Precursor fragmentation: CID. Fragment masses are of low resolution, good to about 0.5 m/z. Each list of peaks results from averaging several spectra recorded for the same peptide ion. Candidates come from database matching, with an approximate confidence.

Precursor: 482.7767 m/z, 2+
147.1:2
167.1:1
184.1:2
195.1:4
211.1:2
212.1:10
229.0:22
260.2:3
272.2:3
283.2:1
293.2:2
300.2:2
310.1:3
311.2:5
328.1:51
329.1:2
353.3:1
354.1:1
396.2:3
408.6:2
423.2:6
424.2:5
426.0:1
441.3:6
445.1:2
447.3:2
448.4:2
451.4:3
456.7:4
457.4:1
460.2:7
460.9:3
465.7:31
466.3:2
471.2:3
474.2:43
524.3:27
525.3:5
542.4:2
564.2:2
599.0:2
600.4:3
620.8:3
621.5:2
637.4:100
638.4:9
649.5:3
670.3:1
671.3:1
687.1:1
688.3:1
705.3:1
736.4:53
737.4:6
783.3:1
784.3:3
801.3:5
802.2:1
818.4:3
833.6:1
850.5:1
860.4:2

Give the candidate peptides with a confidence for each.
NNVITYLK [very strong, 99%]

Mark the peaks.
637.4 y5, 736.4 y6, 328.1 b3, 474.2 precursor-H2O^2+, 524.3 y4, 229.0 b2, 212.1 b2-NH3, 638.4 y5 iso1, 737.4 y6 iso1, 441.3 b4, 311.2 b3-NH3, 801.3 b7-NH3, 310.1 b3-H2O, 818.4 b7, 260.2 y2, 147.1 y1, 802.2 b7-NH3 iso1

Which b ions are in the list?
b2, b3, b4 and b7.